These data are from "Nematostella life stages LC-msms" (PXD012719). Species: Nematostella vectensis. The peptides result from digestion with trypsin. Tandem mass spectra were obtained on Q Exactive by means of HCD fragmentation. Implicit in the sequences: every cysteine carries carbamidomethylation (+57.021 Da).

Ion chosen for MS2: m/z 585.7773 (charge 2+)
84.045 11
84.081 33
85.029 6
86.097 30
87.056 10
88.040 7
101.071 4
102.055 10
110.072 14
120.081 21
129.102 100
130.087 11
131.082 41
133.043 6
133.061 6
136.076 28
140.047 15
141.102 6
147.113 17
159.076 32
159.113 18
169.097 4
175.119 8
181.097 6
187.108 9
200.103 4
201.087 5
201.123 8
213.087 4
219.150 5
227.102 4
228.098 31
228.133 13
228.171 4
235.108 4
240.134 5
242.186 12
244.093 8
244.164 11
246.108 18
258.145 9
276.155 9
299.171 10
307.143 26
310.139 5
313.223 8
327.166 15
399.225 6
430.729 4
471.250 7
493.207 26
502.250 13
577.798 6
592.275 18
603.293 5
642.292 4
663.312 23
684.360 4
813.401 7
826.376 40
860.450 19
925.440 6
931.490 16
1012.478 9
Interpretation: SASVYAVGECK
Est. probability: 99%
Error: +1.2 ppm; Observed mass: 1169.540 Da; Residues the ladder does not order: S1-A2, G8-E9
Assigned peaks:
84.045  E-18 immonium
84.081  K-17 immonium
102.055  E immonium
129.102  y1-18
130.087  y1-17
131.082  a2
133.043  C(cam) immonium
136.076  Y immonium
147.113  y1
159.076  b2
228.098  b3-18
228.133  internal-AVG
240.134  internal-ASV-18
246.108  b3
258.145  internal-ASV
307.143  y2
327.166  b4-18
493.207  y4
592.275  y5
663.312  y6
826.376  y7
925.440  y8
1012.478  y9